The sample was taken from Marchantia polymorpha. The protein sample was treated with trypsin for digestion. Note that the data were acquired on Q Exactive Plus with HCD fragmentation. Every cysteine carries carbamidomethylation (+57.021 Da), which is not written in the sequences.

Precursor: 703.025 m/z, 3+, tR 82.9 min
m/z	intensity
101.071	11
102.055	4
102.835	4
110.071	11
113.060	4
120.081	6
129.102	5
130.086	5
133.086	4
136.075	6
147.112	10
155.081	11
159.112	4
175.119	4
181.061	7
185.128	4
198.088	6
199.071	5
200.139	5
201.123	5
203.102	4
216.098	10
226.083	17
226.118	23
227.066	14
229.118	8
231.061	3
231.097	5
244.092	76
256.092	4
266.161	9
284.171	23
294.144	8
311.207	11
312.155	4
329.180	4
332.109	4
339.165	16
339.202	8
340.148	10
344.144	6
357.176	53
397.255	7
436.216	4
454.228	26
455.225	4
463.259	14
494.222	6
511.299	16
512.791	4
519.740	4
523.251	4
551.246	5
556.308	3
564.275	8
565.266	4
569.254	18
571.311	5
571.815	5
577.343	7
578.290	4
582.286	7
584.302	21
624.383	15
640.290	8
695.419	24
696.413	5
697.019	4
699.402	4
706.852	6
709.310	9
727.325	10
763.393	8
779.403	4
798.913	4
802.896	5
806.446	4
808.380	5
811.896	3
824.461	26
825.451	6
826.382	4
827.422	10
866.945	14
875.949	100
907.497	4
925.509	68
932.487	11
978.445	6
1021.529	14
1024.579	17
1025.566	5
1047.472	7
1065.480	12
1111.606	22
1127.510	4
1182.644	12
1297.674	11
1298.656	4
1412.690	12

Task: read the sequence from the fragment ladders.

Precursor neutral mass is 2106.053 Da (m/z 703.025, charge state 3+).

y ions read from the C-terminal end; the starting point is water plus a proton (19.018):
y1 147.112: +128.094 = K
y2 284.171: +137.059 = H
y3 397.255: +113.084 = L/I
y4 511.299: +114.044 = N
y5 624.383: +113.084 = L/I
y6 695.419: +71.036 = A
y7 824.461: +129.042 = E
y8 925.509: +101.048 = T
y9 1024.579: +99.070 = V
y10 1111.606: +87.027 = S
y11 1182.644: +71.038 = A
y12 1297.674: +115.030 = D
y13 1412.690: +115.016 = D
Gap between the last y ion and the whole peptide (MH+): 694.37 = residues not identified by this step

In the b series, reading runs from the N-terminus and begins at a proton (1.007):
b2 244.092: +243.085 = a gap consistent with D + Q, or E + N, or G + W
b3 357.176: +113.084 = L/I
b4 454.228: +97.052 = P
b 582.286: +128.058 = a gap consistent with Q, or A + G

Between the cleavages of b 582.286 and y 1412.690, by the precursor mass: 113.09 = L/I

What the steps support is {243.085}LP{128.058}LDDASVTEALNLHK; they leave the rest open. L stands for leucine or isoleucine, which have the same mass.

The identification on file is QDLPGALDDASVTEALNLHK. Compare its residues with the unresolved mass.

243.085 Da is QD, whose residues add up to 243.086.
128.058 Da is GA, whose residues add up to 128.059.
Calculated mass 2106.059 Da; observed 2106.053 Da.

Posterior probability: 99%
Ion assignments:
147.112: y1 +K
284.171: y2 +H
397.255: y3 +L
511.299: y4 +N
624.383: y5 +L
695.419: y6 +A
824.461: y7 +E
925.509: y8 +T
463.259: y8^2+
1024.579: y9 +V
512.791: y9^2+
1111.606: y10 +S
556.308: y10^2+
1182.644: y11 +A
1297.674: y12 +D
1412.690: y13 +D
706.852: y13^2+
763.393: y14^2+ +L
798.913: y15^2+ +A
827.422: y16^2+ +G
875.949: y17^2+ +P
584.302: y17^3+
932.487: y18^2+ +L
244.092: b2 +QD
357.176: b3 +L
454.228: b4 +P
582.286: b6 +GA
129.102: y1-H2O
130.086: y1-NH3
266.161: y2-H2O
806.446: y7-H2O
907.497: y8-H2O
866.945: y17-H2O^2+
226.083: b2-H2O
227.066: b2-NH3
339.165: b3-H2O
340.148: b3-NH3
436.216: b4-H2O
494.222: b5-NH3
564.275: b6-H2O
565.266: b6-NH3
978.445: b10-H2O
1065.480: b11-H2O
101.071: a1
216.098: a2
329.180: a3
697.019: p-H2O^3+
155.081: internal-PG
185.128: internal-AL
201.123: internal-VT
203.102: internal-TE-CO
226.118: internal-PGA
229.118: internal-DL
231.061: internal-DD
231.097: internal-TE
339.202: internal-LPGA
344.144: internal-LDD
569.254: internal-PGALDD
102.055: imm E
110.071: imm H